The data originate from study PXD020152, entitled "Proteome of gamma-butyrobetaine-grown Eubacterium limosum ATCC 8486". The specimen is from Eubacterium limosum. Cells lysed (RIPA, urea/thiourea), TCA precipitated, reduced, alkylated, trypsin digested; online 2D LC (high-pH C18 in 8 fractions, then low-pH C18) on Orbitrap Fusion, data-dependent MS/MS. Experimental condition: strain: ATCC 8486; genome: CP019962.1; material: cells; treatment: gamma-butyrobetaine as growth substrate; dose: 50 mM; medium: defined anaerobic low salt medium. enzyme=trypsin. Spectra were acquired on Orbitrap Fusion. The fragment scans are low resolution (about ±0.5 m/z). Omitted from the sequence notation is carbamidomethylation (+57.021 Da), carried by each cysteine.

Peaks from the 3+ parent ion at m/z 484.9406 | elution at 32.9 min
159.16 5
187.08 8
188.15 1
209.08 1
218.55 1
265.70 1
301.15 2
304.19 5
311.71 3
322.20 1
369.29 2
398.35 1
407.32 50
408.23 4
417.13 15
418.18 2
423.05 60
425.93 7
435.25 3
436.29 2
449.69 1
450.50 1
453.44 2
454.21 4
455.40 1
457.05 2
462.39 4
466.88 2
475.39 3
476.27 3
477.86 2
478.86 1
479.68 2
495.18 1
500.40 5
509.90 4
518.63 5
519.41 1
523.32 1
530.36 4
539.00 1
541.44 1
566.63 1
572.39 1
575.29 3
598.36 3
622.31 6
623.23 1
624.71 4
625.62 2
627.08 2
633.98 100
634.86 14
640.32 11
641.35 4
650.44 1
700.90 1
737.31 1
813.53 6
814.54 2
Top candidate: SVPGISVPDALIER (secure, 99%)
Mods: none
Molecular formula: C64H109N17O21
Monoisotopic mass: 1451.7984 Da
Explained intensity: 62%
Backbone bonds with an ion: 6 of 13
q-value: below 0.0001
Precursor neutral mass: 1451.800 Da
Ions assigned:
159.16 5 a2
187.08 8 b2
188.15 1 none
209.08 1 none
218.55 1 none
265.70 1 none
301.15 2 none
304.19 5 y2
311.71 3 b7-H2O 2+
322.20 1 none
369.29 2 none
398.35 1 none
407.32 50 y7 2+
408.23 4 none
417.13 15 y3
418.18 2 y3 iso1
423.05 60 none
425.93 7 none
435.25 3 none
436.29 2 none
449.69 1 none
450.50 1 none
453.44 2 none
454.21 4 b5
455.40 1 b5 iso1
457.05 2 none
462.39 4 b10 2+
466.88 2 none
475.39 3 none
476.27 3 none
477.86 2 none
478.86 1 none
479.68 2 none
495.18 1 none
500.40 5 y9 2+
509.90 4 b11-H2O 2+
518.63 5 none
519.41 1 none
523.32 1 none
530.36 4 y4
539.00 1 none
541.44 1 none
566.63 1 none
572.39 1 none
575.29 3 b12 2+
598.36 3 none
622.31 6 b7-H2O
623.23 1 b7-H2O iso1
624.71 4 none
625.62 2 none
627.08 2 none
633.98 100 y12 2+
634.86 14 none
640.32 11 b7
641.35 4 b7 iso1
650.44 1 none
700.90 1 none
737.31 1 none
813.53 6 y7
814.54 2 y7 iso1